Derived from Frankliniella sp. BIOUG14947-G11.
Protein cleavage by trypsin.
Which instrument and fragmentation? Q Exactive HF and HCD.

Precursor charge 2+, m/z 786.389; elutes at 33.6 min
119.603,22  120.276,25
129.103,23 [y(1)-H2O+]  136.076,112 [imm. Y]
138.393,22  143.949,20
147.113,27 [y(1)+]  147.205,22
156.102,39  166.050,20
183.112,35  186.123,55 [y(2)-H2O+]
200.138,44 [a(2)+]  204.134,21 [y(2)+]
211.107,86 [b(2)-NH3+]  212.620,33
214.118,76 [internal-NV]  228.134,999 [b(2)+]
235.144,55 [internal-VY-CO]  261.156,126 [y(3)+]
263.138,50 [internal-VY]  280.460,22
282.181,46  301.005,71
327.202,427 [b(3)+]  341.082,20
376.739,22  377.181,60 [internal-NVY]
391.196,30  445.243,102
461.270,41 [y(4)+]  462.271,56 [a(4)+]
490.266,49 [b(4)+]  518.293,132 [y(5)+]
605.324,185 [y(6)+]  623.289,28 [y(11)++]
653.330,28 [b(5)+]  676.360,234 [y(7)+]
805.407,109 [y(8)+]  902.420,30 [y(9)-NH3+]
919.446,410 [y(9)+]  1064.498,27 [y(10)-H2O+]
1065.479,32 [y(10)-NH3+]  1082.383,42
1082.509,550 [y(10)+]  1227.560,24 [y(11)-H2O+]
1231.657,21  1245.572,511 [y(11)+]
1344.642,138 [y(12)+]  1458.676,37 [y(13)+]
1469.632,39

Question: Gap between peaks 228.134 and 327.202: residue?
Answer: Here the gap is 99.068, a match for valine (V) with its residue mass of 99.068.

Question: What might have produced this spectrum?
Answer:
1. INVYYNEASGK[+72.0211]GGK (confidence 0.90)

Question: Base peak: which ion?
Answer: m/z 228.134: b(2)+, the first 2 residues (IN), charge 1+.

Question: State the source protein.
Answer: Tubulin beta chain (LOC113202617, A0A6J1RWK0, Frankliniella occidentalis), residues 47 to 60.

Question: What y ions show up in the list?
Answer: y1, y2, y3, y4, y5, y6, y7, y8, y9, y10, y11, y12 and y13.

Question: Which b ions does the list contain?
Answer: b2, b3, b4 and b5.